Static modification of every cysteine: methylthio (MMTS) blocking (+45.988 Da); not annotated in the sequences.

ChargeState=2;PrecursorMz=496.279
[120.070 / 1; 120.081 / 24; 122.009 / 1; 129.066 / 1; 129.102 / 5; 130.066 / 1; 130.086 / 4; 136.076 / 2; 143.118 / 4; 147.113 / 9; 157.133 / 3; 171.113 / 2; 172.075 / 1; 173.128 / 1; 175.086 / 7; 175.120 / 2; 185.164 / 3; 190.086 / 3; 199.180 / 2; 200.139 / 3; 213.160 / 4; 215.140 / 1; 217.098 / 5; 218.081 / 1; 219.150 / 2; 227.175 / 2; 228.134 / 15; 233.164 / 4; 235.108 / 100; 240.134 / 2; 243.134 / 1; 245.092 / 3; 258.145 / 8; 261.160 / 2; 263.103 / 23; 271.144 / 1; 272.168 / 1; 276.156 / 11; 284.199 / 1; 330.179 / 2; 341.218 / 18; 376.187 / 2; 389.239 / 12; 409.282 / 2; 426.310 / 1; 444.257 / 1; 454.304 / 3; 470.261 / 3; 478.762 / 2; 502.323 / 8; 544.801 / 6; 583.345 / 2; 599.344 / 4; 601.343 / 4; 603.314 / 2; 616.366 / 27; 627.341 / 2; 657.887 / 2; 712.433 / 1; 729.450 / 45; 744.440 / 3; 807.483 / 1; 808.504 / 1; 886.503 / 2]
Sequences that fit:
1. DFLNLIEK (prob. 99%)
Formula: C46H74N10O14
From protein: Cytochrome P450 2C13, male-specific (Cyp2c13, P20814)
Neutral mass: 990.543 Da
Peaks accounted for: y1 at 147.113, y2 at 276.156, y3 at 389.239, y4 at 502.323, y5 at 616.366, y6 at 729.450, b2 at 263.103, b3 at 376.187, b5 at 603.314, y1-H2O at 129.102, y1-NH3 at 130.086, y2-H2O at 258.145, y5-NH3 at 599.344, b2-H2O at 245.092, a2 at 235.108, LI-CO internal at 199.180, LN-CO internal at 200.139, IE-CO internal at 215.140, LI internal at 227.175, LN internal at 228.134, FL-CO internal at 233.164, IE internal at 243.134, FL internal at 261.160, LNL internal at 341.218, LNLI internal at 454.304, NLIE internal at 470.261, immonium F at 120.081

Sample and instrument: In terms of species, the sample is from Rattus norvegicus. Sample details: strain: BXH6 recombinant inbred; material: liver; genotype: Tuft1 nonsense mutant. Enzyme used for proteolysis: trypsin. Instrument = Orbitrap Exploris 480; fragmentation = HCD.